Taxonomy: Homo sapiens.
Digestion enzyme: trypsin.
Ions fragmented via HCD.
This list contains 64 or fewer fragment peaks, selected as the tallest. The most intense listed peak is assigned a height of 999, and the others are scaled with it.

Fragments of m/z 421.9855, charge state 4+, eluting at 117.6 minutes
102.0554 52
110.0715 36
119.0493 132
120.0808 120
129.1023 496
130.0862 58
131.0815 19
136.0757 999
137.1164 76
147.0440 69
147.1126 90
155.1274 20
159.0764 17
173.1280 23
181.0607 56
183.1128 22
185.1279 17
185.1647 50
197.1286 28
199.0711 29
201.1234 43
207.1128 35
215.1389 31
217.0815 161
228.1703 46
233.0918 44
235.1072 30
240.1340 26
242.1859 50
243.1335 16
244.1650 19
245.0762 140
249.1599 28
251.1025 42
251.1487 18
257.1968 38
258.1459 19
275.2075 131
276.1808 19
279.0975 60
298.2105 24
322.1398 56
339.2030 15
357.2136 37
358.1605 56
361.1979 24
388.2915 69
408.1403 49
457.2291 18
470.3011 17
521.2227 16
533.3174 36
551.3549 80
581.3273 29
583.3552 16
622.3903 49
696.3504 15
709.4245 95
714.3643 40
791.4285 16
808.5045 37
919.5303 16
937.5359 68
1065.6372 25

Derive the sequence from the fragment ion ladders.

With m/z 421.9855 and charge 4+, the precursor has a neutral mass of 1683.913 Da.

y-ion ladder, read starting at the C-terminus, from H2O plus a proton (19.018):
y1 147.1126: +128.0948 = K
y2 275.2075: +128.0949 = K
y3 388.2915: +113.0840 = L/I
y4 551.3549: +163.0634 = Y
y5 622.3903: +71.0354 = A
y6 709.4245: +87.0342 = S
y8 937.5359: +228.1114 = possibly D + L/I, or E + V, or M + P
y9 1065.6372: +128.1013 = K
Last y ion to MH+: 619.28 = an unassigned stretch

b ladder, starting at 1.007 for a proton, read from the N-terminus:
b2 279.0975: +278.0902 = possibly D + Y, or F + M, or M + M(+15.99)
b3 408.1403: +129.0428 = E
b4 521.2227: +113.0824 = L/I

From b 521.2227, y 1065.6372 and the neutral mass: 99.07 = V

These steps get as far as <278.0902>ELVK<228.1114>SAYLKK, leaving the gaps open. Leu and Ile weigh the same, so both are written L.

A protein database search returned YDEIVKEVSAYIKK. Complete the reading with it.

278.0902 = YD (calculated 278.090)
228.1114 = EV (calculated 228.111)
The whole peptide comes to 1683.908 Da, against 1683.913 measured.

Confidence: confident
Assigned peaks: 147.1126 = y1+, 275.2075 = y2+, 388.2915 = y3+, 551.3549 = y4+, 276.1808 = y4++, 622.3903 = y5+, 709.4245 = y6+, 937.5359 = y8+, 1065.6372 = y9+, 533.3174 = y9++, 279.0975 = b2+, 408.1403 = b3+, 521.2227 = b4+, 129.1023 = y1-H2O+, 130.0862 = y1-NH3+, 257.1968 = y2-H2O+, 919.5303 = y8-H2O+, 251.1025 = a2+, 131.0815 = SA-CO internal, 159.0764 = SA internal, 207.1128 = AY-CO internal, 215.1389 = EI-CO internal, 217.0815 = DE-CO internal, 228.1703 = VK internal, 235.1072 = AY internal, 240.1340 = KE-H2O internal, 242.1859 = IK internal, 243.1335 = EI internal, 245.0762 = DE internal, 258.1459 = KE internal, 322.1398 = SAY internal, 339.2030 = VKE-H2O internal, 357.2136 = VKE internal, 358.1605 = DEI internal, 457.2291 = DEIV internal, 102.0554 = imm. E, 136.0757 = imm. Y